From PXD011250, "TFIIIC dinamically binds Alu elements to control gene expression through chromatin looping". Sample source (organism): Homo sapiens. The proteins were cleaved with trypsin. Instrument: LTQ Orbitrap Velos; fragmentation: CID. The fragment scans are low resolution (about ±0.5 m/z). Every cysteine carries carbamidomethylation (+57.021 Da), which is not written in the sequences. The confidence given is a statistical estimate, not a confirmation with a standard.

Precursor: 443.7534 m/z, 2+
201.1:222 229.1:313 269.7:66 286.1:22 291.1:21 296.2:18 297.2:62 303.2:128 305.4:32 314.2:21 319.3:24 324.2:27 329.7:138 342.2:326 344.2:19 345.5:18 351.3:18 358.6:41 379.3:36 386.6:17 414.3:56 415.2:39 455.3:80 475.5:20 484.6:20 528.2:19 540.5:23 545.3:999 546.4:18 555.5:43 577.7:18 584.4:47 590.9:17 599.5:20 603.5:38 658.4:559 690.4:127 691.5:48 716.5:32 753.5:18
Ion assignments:
mz,ion
303.2,y_2+ +QR
545.3,y_4+ +IE
658.4,y_5+ +I
329.7,y_5++
229.1,b_2+ +DL
342.2,b_3+ +I
455.3,b_4+ +I
584.4,b_5+ +E
286.1,y_2-NH3+
414.3,y_3-H2O+
753.5,y_6-H2O+
324.2,b_3-H2O+
201.1,a_2+
314.2,a_3+
546.4,y_4+ M+1
Suggested sequence: DLIIEQR (near certain)
Chemical formula: C38H67N11O13
Bonds covered: 4 of 6
From protein: Vigilin (HDLBP, Q00341)
Precursor neutral mass: 885.492 Da